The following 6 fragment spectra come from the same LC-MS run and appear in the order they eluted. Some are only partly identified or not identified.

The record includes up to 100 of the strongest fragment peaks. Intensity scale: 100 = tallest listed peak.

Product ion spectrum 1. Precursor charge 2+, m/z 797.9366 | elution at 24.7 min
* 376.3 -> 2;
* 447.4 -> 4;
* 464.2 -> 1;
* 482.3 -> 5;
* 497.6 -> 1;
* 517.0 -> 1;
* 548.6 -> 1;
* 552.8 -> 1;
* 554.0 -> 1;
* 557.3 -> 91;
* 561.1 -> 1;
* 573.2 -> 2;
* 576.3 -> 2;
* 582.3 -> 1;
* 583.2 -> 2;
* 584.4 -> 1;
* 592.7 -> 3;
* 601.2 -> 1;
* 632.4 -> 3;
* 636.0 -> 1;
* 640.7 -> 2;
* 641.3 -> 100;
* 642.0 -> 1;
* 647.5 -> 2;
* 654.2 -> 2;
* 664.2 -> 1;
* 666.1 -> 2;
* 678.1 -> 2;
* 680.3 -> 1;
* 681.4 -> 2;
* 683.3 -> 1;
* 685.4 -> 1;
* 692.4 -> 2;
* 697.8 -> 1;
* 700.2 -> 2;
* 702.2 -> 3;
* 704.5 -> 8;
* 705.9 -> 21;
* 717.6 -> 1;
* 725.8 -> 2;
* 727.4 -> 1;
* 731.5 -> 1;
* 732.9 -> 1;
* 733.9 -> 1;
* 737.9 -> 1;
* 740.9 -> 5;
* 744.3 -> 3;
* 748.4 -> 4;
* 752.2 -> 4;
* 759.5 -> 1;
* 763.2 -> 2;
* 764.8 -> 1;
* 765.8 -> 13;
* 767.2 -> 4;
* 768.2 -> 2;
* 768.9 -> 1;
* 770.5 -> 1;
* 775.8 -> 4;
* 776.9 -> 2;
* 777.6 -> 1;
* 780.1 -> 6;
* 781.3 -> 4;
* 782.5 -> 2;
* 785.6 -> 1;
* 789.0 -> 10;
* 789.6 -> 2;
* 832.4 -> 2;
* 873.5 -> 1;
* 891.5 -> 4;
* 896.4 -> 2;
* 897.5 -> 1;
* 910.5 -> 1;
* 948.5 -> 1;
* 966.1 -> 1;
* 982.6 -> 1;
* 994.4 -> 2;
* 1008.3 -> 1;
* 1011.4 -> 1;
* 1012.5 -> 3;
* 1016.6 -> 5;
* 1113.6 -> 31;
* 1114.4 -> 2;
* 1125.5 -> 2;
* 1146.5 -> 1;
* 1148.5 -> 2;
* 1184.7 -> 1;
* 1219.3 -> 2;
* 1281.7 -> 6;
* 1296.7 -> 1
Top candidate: not identified
Precursor neutral mass: 1593.859 Da

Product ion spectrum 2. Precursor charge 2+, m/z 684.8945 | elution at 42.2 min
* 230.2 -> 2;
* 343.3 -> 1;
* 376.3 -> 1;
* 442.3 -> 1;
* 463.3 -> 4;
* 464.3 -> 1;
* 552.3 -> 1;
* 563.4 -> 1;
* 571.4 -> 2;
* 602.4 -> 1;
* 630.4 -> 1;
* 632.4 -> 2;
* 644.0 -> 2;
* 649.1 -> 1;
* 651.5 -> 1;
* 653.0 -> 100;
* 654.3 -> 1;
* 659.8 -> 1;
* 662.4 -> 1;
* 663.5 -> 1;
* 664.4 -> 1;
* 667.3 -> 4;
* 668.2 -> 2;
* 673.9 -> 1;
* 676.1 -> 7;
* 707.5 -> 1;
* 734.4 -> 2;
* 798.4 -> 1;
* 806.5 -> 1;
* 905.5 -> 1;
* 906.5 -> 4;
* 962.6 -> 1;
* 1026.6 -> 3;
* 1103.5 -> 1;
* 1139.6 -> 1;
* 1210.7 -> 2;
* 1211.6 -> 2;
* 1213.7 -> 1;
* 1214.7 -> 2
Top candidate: (tmt)-AYVVEDSK(tmt)
Confidence: 0.80
Other possibilities: (tmt)-IVEM(ox)STSK(tmt) (prob. 0.10)
Another sequence also explains some of the peaks.
Precursor neutral mass: 1367.774 Da
Assigned peaks under the best match:
376.3 y1
463.3 y2
676.1 precursor-H2O^2
906.5 b6

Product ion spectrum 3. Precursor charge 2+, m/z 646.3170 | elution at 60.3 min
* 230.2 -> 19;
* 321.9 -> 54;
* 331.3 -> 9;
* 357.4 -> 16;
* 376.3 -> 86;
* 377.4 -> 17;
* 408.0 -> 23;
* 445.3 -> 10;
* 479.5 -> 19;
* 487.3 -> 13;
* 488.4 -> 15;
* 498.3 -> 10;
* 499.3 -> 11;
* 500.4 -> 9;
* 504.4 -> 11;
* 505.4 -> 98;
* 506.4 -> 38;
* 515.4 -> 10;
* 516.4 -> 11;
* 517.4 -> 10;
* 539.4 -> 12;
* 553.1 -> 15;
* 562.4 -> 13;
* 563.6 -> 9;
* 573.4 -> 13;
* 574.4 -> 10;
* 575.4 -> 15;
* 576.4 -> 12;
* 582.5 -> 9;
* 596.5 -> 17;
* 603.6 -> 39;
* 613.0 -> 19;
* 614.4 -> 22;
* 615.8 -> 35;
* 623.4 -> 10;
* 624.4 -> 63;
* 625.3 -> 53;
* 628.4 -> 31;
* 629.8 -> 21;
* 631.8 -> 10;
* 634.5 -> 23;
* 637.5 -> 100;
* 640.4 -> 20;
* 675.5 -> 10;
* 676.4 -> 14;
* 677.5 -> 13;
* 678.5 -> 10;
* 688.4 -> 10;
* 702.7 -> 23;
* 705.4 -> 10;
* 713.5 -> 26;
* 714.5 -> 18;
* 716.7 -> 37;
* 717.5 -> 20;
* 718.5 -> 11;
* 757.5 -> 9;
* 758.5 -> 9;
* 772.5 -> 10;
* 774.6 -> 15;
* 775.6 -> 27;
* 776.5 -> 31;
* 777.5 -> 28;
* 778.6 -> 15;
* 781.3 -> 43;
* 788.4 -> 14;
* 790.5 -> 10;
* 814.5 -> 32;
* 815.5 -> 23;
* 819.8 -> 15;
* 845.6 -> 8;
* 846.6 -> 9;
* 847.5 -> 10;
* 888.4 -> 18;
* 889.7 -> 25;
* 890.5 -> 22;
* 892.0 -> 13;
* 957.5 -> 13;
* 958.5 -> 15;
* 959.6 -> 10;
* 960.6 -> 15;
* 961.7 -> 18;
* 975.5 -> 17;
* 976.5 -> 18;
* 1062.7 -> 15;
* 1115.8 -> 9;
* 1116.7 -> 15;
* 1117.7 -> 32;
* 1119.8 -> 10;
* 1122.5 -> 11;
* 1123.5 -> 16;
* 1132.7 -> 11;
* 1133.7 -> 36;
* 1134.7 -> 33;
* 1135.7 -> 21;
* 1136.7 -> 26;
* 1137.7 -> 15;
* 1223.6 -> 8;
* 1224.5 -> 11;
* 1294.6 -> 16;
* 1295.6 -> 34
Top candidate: no reliable match
Precursor neutral mass: 1290.619 Da

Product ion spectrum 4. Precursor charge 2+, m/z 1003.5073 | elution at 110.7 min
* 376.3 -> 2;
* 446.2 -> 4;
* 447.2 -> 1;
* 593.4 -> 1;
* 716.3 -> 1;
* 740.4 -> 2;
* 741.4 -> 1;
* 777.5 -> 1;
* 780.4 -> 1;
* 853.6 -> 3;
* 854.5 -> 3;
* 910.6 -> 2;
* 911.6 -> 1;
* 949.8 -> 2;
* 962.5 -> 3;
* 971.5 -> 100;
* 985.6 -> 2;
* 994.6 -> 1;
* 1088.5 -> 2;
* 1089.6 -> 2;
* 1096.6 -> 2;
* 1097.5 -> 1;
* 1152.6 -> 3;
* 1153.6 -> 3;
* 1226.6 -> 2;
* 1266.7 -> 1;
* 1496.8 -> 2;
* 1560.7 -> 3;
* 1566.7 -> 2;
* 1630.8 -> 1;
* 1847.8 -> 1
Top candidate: unassigned
Precursor neutral mass: 2005.000 Da

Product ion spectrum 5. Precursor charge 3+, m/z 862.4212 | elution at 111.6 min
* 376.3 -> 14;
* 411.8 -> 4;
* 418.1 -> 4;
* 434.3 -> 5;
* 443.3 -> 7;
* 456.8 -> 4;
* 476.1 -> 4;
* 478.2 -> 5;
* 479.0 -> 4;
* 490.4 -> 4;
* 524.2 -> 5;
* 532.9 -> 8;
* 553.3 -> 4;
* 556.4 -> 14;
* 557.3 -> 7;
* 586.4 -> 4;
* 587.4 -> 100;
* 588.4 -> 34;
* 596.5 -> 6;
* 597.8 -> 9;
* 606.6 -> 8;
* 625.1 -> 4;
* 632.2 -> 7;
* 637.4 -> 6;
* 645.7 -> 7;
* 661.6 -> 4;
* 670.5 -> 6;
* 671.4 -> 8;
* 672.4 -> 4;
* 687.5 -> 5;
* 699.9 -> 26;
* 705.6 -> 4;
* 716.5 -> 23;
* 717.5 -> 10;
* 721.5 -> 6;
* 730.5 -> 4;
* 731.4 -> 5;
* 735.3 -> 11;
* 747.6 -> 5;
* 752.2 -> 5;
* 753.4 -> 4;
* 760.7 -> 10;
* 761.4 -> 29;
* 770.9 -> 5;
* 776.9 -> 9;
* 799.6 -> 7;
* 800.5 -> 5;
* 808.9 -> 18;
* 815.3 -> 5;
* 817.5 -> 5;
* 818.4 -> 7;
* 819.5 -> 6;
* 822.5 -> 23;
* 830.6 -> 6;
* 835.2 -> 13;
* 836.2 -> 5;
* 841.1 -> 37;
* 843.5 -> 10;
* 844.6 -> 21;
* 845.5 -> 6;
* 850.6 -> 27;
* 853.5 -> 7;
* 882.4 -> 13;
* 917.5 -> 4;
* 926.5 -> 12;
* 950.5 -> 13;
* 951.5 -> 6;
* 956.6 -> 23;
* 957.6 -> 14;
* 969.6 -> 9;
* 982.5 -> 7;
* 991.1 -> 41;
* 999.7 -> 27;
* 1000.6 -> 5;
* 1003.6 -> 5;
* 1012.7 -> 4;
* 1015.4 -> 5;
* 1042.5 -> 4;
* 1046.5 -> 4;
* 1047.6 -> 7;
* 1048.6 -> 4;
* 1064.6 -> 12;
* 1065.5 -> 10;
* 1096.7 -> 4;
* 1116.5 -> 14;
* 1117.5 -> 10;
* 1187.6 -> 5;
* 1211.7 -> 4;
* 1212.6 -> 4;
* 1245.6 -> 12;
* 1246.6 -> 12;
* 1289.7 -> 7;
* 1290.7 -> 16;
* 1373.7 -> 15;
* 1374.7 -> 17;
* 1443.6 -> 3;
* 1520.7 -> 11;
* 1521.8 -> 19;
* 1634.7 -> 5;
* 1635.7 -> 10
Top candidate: unknown
Precursor neutral mass: 2584.242 Da

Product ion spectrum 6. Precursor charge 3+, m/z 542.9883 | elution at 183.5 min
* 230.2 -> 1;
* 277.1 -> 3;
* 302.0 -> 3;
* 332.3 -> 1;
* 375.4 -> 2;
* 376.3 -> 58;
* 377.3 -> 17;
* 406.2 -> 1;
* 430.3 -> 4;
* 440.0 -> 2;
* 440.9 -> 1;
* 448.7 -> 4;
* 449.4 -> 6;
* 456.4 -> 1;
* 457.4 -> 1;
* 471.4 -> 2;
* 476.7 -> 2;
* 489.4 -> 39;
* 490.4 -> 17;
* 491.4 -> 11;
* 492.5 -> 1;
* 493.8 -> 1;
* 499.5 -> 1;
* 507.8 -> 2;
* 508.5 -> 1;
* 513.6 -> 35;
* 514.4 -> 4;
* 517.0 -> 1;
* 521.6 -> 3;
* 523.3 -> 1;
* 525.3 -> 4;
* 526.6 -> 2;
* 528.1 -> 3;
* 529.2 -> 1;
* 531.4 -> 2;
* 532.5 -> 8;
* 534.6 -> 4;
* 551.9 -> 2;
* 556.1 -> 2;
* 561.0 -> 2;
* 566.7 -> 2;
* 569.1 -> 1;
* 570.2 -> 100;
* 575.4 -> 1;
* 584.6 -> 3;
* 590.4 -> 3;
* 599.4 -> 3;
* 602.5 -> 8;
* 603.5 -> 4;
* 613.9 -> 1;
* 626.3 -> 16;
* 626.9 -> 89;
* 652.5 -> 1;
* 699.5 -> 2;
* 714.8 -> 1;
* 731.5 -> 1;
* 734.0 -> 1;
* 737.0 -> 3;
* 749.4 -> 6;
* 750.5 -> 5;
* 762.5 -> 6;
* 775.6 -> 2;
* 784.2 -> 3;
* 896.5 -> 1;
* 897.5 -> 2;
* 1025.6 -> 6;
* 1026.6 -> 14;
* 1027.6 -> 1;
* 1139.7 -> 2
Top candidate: (tmt)-FTAAEFEILK(tmt)
Confidence: 0.95
Other possibilities: none
Formula: C72[13C]8H125N13[15N]2O20; Mass error: -0.2 ppm; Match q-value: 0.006; From protein: Intraflagellar transport protein 52 homolog (IFT52, Q9Y366); Precursor neutral mass: 1625.943 Da; Residues whose order the peaks leave open: F1-E5
Assigned peaks:
375.4 b5^2
376.3 y1
448.7 b6^2
489.4 y2
490.4 y2 iso1
513.6 b7^2
561.0 b8-H2O^2
570.2 b8^2
602.5 y3
626.3 b9^2 or y9^2
749.4 b5
896.5 b6
1025.6 b7

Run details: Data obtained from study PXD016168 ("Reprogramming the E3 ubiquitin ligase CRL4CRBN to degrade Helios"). The sample was obtained from Homo sapiens. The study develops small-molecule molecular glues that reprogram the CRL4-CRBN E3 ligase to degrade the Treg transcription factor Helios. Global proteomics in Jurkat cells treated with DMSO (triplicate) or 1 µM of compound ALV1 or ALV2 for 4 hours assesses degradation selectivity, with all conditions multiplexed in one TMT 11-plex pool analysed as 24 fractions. Sample details: run type: fraction series; strain: Jurkat; material: cells; health: T-cell acute lymphoblastic leukemia cell line; time: 4 hours; tmt channels: vehicle (DMSO) x3, ALV1 1 µM, ALV2 1 µM; fraction: 9. Proteolysis was carried out with trypsin. For these measurements the instrument was Orbitrap Fusion Lumos and fragmentation was done by CID. The fragment scans are low resolution (about ±0.5 m/z).